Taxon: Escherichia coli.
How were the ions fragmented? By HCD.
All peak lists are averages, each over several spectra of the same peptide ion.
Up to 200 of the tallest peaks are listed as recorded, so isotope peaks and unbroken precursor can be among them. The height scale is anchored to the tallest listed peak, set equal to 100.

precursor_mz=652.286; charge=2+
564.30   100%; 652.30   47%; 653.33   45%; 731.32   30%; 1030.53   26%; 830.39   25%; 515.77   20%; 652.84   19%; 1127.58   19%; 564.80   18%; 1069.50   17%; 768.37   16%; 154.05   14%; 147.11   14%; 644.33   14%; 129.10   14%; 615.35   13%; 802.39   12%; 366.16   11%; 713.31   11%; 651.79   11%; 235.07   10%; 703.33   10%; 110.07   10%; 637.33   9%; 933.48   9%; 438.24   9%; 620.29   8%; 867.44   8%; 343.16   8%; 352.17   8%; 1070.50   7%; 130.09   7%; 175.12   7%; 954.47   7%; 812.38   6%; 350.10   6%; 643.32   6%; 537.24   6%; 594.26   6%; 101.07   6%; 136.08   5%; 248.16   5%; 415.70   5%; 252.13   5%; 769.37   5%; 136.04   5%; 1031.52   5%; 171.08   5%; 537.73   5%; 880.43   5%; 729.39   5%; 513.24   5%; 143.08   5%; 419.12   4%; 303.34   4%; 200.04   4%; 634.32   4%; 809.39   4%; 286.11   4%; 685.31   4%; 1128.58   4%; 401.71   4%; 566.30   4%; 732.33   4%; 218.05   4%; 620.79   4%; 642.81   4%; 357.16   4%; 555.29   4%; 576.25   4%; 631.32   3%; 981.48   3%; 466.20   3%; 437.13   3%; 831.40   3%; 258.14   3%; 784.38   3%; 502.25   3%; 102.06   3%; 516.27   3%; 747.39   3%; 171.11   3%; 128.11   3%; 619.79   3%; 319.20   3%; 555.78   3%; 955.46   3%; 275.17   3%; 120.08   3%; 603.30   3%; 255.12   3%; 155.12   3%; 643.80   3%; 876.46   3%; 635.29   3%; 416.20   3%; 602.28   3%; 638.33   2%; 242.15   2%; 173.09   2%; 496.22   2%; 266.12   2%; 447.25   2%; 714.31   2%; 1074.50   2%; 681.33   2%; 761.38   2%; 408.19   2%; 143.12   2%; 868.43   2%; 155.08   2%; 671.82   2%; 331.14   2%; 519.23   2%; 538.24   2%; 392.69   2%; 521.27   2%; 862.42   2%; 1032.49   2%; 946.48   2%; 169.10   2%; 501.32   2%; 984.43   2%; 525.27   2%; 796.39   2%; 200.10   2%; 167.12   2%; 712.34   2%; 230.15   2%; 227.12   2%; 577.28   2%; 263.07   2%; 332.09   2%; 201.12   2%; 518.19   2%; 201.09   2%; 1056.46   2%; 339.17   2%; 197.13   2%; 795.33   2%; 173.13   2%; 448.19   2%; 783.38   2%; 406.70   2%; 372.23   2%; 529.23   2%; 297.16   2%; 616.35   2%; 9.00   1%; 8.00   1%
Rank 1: SM(+15.99)DSVMAQYQK, probability 99%
Formula: C53H86N14O20S2
Intensity explained: 20%
Cleavages seen: 9 of 10
Source protein: Uridine kinase (udk, P0A8F4)
Residues: 160-170
Protein's organism: Escherichia coli
Order not shown by the fragments: S1-M2
Peak labels: 101.07 -> immonium Q, 129.10 -> y1-H2O, 130.09 -> y1-NH3, 136.08 -> immonium Y, 147.11 -> y1, 171.08 -> b2-CH4SO, 235.07 -> b2, 258.14 -> y2-NH3, 275.17 -> y2, 286.11 -> b3-CH4SO, 332.09 -> b3-H2O, 350.10 -> b3, 419.12 -> b4-H2O, 437.13 -> b4, 438.24 -> y3, 518.19 -> b5-H2O, 566.30 -> y4, 620.29 -> precursor-CH4SO^2, 620.79 -> precursor-CH4SO^2 isotope, 637.33 -> y5, 638.33 -> y5 isotope, 768.37 -> y6, 769.37 -> y6 isotope, 867.44 -> y7, 868.43 -> y7 isotope, 954.47 -> y8, 955.46 -> y8 isotope, 1069.50 -> y9, 1070.50 -> y9 isotope